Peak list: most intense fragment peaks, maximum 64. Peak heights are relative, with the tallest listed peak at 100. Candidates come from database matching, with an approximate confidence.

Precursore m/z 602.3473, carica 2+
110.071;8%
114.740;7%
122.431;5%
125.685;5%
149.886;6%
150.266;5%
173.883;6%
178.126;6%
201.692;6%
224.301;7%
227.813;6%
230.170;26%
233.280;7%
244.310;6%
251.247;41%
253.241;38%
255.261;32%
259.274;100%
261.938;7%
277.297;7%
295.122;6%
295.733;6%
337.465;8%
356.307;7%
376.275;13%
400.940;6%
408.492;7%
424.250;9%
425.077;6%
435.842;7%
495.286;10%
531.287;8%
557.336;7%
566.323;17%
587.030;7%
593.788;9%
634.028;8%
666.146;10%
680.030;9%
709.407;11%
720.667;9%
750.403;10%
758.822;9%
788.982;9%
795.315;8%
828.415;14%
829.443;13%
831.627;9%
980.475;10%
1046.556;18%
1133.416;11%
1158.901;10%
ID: [+229.1629]-GHAAFDK[+229.1629] (confidence 85%)
Molecular formula: C49[13C]8H88N12[15N]2O14
Mass error: -1.1 ppm
Backbone bonds with an ion: 4 of 6
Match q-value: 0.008
Measured neutral mass: 1202.680 Da
Annotation: intact tag at 230.170, b4 at 566.323, b6 at 828.415, y1 at 376.275, y4 at 709.407, b3 at 495.286, b2 at 424.250, imm H at 110.071

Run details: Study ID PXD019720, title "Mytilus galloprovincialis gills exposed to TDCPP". The sample was prepared from Mytilus galloprovincialis. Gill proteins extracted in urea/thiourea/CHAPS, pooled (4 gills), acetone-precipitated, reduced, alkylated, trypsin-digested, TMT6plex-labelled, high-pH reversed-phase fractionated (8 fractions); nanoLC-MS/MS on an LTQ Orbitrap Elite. Peptides were produced with trypsin as the protease. The peptides were measured on LTQ Orbitrap Elite.